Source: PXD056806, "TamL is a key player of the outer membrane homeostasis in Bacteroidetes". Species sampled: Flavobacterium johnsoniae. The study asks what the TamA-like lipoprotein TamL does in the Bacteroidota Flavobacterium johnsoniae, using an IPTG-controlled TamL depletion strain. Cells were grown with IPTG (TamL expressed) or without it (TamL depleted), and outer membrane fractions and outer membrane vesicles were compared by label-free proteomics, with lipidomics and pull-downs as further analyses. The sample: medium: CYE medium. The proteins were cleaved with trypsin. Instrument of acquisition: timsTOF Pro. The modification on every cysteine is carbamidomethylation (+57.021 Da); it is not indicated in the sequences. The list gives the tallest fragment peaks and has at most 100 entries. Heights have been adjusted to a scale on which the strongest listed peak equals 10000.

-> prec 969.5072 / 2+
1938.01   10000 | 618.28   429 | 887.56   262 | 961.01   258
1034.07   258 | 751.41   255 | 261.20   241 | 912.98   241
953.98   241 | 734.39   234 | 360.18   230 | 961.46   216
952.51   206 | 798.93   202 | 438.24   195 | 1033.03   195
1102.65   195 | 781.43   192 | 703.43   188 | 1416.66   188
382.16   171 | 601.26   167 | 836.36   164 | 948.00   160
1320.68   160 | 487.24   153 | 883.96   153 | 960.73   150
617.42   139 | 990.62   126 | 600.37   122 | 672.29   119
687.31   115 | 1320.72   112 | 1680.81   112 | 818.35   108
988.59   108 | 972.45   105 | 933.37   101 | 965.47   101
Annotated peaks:
mz,ion
618.28,b5
887.56,y8
961.01,p-NH3^2
734.39,y13^2
1102.65,y10
703.43,y6
601.26,b5-NH3
836.36,b7
687.31,b6-H2O
1320.72,y12
818.35,b7-H2O
988.59,y9
933.37,b8-NH3
Match: NLDQFSMNTALSKDILK (90%)
Theoretical neutral mass: 1936.9928 Da | Intensity explained: 14% | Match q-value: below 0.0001 | Organism: Flavobacterium johnsoniae | Stretches of unproven order: N1-Q4, S6-M7, A10-L11, S12-K17